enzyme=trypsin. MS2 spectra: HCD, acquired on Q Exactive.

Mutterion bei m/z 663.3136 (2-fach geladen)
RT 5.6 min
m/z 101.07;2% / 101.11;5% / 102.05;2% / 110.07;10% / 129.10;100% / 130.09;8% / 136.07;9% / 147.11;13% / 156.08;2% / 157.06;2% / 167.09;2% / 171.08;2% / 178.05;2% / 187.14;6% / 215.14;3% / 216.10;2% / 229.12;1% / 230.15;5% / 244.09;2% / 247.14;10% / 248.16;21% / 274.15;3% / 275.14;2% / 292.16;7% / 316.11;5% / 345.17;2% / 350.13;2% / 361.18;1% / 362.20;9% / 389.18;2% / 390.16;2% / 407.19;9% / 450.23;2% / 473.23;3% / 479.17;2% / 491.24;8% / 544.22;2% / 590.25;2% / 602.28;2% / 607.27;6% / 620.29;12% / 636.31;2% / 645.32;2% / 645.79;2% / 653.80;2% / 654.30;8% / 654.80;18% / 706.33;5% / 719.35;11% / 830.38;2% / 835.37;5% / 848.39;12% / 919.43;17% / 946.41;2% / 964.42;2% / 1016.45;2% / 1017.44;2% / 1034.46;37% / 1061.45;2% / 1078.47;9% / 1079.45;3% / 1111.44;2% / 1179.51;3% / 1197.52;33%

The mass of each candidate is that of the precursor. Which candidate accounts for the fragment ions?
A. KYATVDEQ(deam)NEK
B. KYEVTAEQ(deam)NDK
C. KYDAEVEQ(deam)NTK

Option C, KYDAEVEQ(deam)NTK. Counting the matched b and y ions gives 5 for A, 5 for B and 18 for C.

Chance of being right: 0.98
Peak labels: y1 +K 147.11; y2 +T 248.16; y3 +N 362.20; y4 +Q(deam) 491.24; y5 +E 620.29; y6 +V 719.35; y7 +E 848.39; y8 +A 919.43; y9 +D 1034.46; y10 +Y 1197.52; b2 +KY 292.16; b3 +D 407.19; b5 +AE 607.27; b6 +V 706.33; b7 +E 835.37; b8 +Q(deam) 964.42; b9 +N 1078.47; b10 +T 1179.51; y1-H2O 129.10; y1-NH3 130.09; y2-H2O 230.15; y3-NH3 345.17; y4-H2O 473.23; y5-H2O 602.28; y7-H2O 830.38; y9-H2O 1016.45; y9-NH3 1017.44; b2-H2O 274.15; b2-NH3 275.14; b3-H2O 389.18; b3-NH3 390.16; b5-NH3 590.25; b8-H2O 946.41; b9-NH3 1061.45; a1 101.11; prec-H2O^2+ 654.30; prec-NH3^2+ 654.80; int. NT 216.10; int. EV 229.12; int. Q(deam)N 244.09; int. DAE 316.11; int. YDA 350.13; int. YDAE 479.17; immonium E 102.05; immonium Y 136.07